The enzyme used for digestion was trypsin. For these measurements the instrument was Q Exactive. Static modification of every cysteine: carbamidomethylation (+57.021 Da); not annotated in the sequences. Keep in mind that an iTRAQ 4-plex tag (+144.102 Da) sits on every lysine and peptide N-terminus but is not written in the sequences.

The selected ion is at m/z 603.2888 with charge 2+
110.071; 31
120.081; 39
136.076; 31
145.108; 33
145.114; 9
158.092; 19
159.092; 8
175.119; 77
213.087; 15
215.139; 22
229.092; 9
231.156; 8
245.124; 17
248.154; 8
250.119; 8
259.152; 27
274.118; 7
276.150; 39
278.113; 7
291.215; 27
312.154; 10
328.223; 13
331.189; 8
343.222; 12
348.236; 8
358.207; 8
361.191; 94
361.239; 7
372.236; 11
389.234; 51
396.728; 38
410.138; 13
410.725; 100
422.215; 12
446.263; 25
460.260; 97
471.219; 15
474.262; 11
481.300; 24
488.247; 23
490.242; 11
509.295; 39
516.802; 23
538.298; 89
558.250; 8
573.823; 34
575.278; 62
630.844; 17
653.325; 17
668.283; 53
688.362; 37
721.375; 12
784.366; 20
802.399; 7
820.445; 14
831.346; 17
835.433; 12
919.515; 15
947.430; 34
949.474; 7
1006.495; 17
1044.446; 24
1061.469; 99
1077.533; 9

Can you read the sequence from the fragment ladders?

With a charge of 2+, the precursor at m/z 603.2888 amounts to 1204.563 Da as a neutral molecule.

The y series is read from the C-terminus and starts from water plus a proton (19.018):
y1 175.119: +156.101 = R
y ion 538.298: +363.179 = unidentified residues
y ion 653.325: +115.027 = D
y ion 784.366: +131.041 = M
y ion 947.430: +163.064 = Y
The whole peptide (MH+) lies 258.14 above the last y ion, matching N with the terminal +144.10

b series, N-terminal end first, starting from the mass of a proton (1.007):
b1 259.152: +258.145 = N with the terminal +144.10
b2 422.215: +163.063 = Y
b4 668.283: +246.068 = a gap that could be D + M
b5 831.346: +163.063 = Y
Spacing between the final b ion and MH+ minus water: 356.21 = unidentified residues

Between the cleavages of b 831.346 and y 175.119, by the precursor mass: 200.11 = a gap that could be L/I + S, or T + V

That gives NYMDY<200.11>R; these steps do not settle the rest.

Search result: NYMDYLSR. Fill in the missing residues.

LS accounts for the 200.11 gap (calc. 200.116).
Whole peptide: calculated 1204.567 Da, measured 1204.563.

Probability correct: 0.99
Matched peaks:
538.298 → y4
175.119 → y1
668.283 → b4
947.430 → y7
145.108 → tag ion
136.076 → imm Y
259.152 → b1
784.366 → y6
158.092 → y1-NH3
831.346 → b5
653.325 → y5
245.124 → y2-NH3
410.138 → internal YMD
422.215 → b2
231.156 → a1
358.207 → y3-NH3